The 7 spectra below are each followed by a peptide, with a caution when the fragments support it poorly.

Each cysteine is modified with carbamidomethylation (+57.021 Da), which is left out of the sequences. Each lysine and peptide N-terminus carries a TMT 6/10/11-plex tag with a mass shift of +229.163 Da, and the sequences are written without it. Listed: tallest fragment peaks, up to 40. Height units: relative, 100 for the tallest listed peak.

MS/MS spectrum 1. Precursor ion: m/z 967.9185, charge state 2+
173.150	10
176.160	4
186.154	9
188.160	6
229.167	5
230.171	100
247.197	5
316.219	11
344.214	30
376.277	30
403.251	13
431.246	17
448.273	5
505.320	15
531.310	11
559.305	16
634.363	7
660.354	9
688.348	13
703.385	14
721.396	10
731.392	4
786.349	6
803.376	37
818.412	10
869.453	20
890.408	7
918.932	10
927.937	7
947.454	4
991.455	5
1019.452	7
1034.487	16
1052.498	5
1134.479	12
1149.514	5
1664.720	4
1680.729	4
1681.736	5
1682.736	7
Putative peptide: NSQEDSEDS[+79.9663]EEK, 0.99
Precursor mass error: +1.5 ppm | Precursor neutral mass: 1933.822 Da
Identified fragments:
230.171  tag ion
316.219  a1+
344.214  b1+
376.277  y1+
403.251  a2+
431.246  b2+
505.320  y2+
531.310  a3+
559.305  b3+
634.363  y3+
660.354  a4+
688.348  b4+
703.385  y4-H3PO4+
786.349  b5-NH3+
803.376  b5+
818.412  y5-H3PO4+
890.408  b6+
918.932  precursor-H3PO4++
947.454  y6-H3PO4+
991.455  a7+
1019.452  b7+
1034.487  y7-H3PO4+
1134.479  b8+
1149.514  y8-H3PO4+

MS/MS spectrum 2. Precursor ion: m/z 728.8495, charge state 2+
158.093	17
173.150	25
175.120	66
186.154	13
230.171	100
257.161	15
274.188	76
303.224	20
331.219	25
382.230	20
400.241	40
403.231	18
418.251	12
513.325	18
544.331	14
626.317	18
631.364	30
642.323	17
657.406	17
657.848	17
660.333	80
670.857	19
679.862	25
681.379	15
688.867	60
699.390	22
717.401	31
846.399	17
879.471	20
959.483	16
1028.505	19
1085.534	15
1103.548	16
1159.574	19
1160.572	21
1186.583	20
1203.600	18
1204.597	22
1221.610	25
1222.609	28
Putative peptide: TS[+79.9663]LADQEEVR, 0.99
Precursor mass error: +2.4 ppm | Precursor neutral mass: 1455.684 Da
Identified fragments:
158.093  y1-NH3+
175.120  y1+
230.171  tag ion
257.161  y2-NH3+
274.188  y2+
303.224  a1+
331.219  b1+
400.241  b2-H3PO4+
403.231  y3+
513.325  b3-H3PO4+
642.323  y5-H2O+
660.333  y5+
679.862  precursor-H3PO4++
699.390  b5-H3PO4+
846.399  y7+
959.483  y8+
1028.505  y9-H3PO4+
1085.534  b8-H3PO4+

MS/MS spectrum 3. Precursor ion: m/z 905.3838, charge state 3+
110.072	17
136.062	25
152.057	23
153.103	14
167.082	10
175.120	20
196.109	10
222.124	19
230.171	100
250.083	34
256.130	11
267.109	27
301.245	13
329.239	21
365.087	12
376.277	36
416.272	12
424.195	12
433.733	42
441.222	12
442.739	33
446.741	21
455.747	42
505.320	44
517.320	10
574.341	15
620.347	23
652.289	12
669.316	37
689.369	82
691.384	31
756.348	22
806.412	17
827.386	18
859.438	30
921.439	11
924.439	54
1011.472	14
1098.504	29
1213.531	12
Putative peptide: VSTGDTS[+79.9663]PCGTEDSSPASPMHER, 0.85 or VSTGDT[+79.9663]SPCGTEDSSPASPMHER, 0.10
The site of the modification is ambiguous.
Precursor mass error: +3.5 ppm | Precursor neutral mass: 2713.130 Da
Identified fragments (best match):
110.072  imm. H
175.120  y1+
230.171  tag ion
256.130  internal-SPA
267.109  internal-HE
301.245  a1+
329.239  b1+
416.272  b2+
424.195  y3-NH3+
441.222  y3+
517.320  b3+
574.341  b4+
652.289  y5-NH3+
669.316  y5+
689.369  b5+
756.348  y6+
827.386  y7+
859.438  b7-H3PO4+
924.439  y8+
1011.472  y9+
1098.504  y10+
1213.531  y11+

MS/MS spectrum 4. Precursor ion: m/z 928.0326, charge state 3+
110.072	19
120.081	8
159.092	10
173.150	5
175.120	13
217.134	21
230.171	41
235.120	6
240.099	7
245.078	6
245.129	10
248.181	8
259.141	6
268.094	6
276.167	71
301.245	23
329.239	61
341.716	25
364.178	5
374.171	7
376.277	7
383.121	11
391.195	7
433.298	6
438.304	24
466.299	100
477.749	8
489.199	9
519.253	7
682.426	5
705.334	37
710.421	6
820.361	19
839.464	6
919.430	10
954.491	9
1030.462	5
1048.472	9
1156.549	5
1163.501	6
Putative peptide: none found
Precursor neutral mass: 2781.076 Da

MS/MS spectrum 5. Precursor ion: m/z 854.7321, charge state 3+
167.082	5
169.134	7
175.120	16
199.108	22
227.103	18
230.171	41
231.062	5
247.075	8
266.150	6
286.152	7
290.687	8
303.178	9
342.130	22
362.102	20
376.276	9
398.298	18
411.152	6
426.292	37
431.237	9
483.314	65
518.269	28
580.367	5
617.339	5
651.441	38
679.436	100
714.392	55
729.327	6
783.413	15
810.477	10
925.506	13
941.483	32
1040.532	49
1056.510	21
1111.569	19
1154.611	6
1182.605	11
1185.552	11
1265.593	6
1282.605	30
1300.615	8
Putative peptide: PVGPVMDDAAPEDSAS[+79.9663]PVSQQR, 0.95
Precursor mass error: +2.8 ppm | Precursor neutral mass: 2561.174 Da
Identified fragments:
175.120  y1+
199.108  internal-PE-CO
227.103  internal-PE
230.171  tag ion
231.062  internal-DD
247.075  internal-MD
286.152  y2-NH3+
303.178  y2+
342.130  internal-PED
362.102  internal-MDD
398.298  a2+
426.292  b2+
431.237  y3+
483.314  b3+
518.269  y4+
580.367  b4+
617.339  y5+
651.441  a5+
679.436  b5+
714.392  y6+
783.413  y7-H3PO4+
810.477  b6+
925.506  b7+
941.483  y9-H3PO4+
1040.532  b8+
1056.510  y10-H3PO4+
1111.569  b9+
1154.611  a10+
1182.605  b10+
1185.552  y11-H3PO4+
1282.605  y12-H3PO4+

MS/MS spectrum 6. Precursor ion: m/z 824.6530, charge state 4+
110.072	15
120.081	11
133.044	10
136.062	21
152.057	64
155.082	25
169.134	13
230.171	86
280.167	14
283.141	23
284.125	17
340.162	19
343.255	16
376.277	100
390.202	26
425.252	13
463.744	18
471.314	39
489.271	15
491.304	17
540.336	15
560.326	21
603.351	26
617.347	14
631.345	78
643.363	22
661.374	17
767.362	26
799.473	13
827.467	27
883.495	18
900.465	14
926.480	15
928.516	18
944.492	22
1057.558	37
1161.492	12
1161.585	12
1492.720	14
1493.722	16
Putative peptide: unknown
Precursor neutral mass: 3294.583 Da

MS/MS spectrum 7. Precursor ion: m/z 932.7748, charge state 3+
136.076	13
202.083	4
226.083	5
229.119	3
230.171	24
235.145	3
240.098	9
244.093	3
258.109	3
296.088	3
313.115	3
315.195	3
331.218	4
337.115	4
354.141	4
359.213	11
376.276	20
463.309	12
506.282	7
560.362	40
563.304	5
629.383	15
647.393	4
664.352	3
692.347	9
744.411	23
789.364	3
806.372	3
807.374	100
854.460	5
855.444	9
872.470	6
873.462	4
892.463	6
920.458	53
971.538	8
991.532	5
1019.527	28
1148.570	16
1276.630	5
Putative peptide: EFGEDLVEQNSSYVQDS[+79.9663]PSK, 0.98
Precursor mass error: +2.9 ppm | Precursor neutral mass: 2795.303 Da
Identified fragments:
136.076  imm. Y
202.083  internal-NS
229.119  internal-DL
230.171  tag ion
240.098  internal-EQ-H2O
244.093  internal-QD
258.109  internal-EQ
315.195  y4-H3PO4++
331.218  a1+
359.213  b1+
376.276  y1+
463.309  y2+
506.282  b2+
560.362  y3+
563.304  b3+
629.383  y4-H3PO4+
664.352  a4+
692.347  b4+
744.411  y5-H3PO4+
789.364  b5-H2O+
807.374  b5+
872.470  y6-H3PO4+
873.462  y6-H3PO4+ M+1
892.463  a6+
920.458  b6+
971.538  y7-H3PO4+
991.532  a7+
1019.527  b7+
1148.570  b8+
1276.630  b9+

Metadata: The sample was taken from Mus musculus.